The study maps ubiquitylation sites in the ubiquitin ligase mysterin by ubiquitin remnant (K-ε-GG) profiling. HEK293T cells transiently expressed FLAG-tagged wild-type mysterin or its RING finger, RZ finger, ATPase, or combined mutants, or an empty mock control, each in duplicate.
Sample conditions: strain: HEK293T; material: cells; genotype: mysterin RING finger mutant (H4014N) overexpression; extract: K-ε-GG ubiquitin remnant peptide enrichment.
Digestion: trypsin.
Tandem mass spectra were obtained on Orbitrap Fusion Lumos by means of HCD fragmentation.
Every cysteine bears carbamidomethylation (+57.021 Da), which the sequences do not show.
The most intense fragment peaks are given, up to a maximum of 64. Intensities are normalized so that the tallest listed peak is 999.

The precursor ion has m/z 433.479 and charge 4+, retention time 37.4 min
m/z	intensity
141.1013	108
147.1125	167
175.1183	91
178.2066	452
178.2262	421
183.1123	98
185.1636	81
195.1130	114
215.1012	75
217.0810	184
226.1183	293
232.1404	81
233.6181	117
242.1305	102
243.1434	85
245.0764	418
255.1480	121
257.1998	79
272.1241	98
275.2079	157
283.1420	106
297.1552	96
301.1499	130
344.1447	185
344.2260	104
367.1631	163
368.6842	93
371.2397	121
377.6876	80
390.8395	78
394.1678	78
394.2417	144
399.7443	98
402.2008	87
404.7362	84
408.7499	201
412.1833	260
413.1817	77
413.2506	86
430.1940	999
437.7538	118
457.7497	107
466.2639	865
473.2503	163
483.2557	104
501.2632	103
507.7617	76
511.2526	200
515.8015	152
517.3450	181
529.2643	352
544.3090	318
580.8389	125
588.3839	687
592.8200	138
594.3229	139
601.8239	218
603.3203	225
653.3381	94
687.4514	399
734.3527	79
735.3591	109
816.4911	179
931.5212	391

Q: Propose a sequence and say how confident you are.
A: KGDEVDGVDEVAK[GG]KK (90%); KGDEVDGVDEVAKK[GG]K (5%)
These differ only in where the modification sits.

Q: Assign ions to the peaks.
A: {"147.1125": "y(1)", "215.1012": "int VD", "217.0810": "int DE-CO", "245.0764": "int DE", "272.1241": "int VDG", "275.2079": "y(2)", "283.1420": "b(3)-H2O", "301.1499": "b(3)", "344.1447": "int DEV", "344.2260": "y(5) 2+", "371.2397": "int K[GG]K", "399.7443": "y(6)-H2O 2+", "402.2008": "a(4)", "408.7499": "y(6) 2+", "412.1833": "b(4)-H2O", "413.2506": "int VAK[GG]", "430.1940": "b(4)", "457.7497": "y(7)-NH3 2+", "466.2639": "y(7) 2+", "501.2632": "a(5)", "511.2526": "b(5)-H2O", "515.8015": "y(8) 2+", "517.3450": "y(3)", "529.2643": "b(5)", "544.3090": "y(9) 2+", "588.3839": "y(4)", "592.8200": "y(10)-H2O 2+", "601.8239": "y(10) 2+", "687.4514": "y(5)", "816.4911": "y(6)", "931.5212": "y(7)"}

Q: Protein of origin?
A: Poly [ADP-ribose] polymerase 1 (PARP1, P09874), residues 209 to 223.